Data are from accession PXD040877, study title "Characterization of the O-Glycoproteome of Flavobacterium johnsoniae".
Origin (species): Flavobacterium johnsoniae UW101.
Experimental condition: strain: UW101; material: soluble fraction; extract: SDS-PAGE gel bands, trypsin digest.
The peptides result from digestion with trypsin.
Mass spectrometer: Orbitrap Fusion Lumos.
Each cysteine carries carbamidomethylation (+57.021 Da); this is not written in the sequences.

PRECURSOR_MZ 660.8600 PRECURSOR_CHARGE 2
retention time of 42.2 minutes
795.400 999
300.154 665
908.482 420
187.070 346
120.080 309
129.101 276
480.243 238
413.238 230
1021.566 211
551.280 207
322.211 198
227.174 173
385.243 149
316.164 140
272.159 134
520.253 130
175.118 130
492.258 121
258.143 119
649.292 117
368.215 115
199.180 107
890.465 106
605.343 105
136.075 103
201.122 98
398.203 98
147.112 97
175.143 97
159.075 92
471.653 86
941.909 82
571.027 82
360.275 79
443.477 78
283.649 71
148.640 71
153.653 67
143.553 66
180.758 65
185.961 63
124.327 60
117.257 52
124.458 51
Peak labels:
120.080: imm F
129.101: y1-H2O
147.112: y1
159.075: a2
187.070: b2
199.180: internal-II-CO
227.174: internal-II
258.143: y2-H2O
272.159: a3
300.154: b3
316.164: internal-PFA
385.243: a4
398.203: y7++
413.238: b4
480.243: y4
520.253: internal-PFAGF
551.280: y5
649.292: internal-PFAGFE
795.400: y7
890.465: y8-H2O
908.482: y8
1021.566: y9
Possible sequences:
1) GEIILPFAGFEK (confidence 99%)
Chemical formula: C64H97N13O17
Precursor error: -5.4 ppm
Matched intensity: 73%
Backbone bonds with an ion: 7 of 11
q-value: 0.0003
Protein match: DNA ligase (ligA, A5FE87)
Position in protein: 169-180
Protein's organism: Flavobacterium johnsoniae
Observed mass: 1319.705 Da
Stretches of unproven order: G1-E2, P6-F7, G9-E11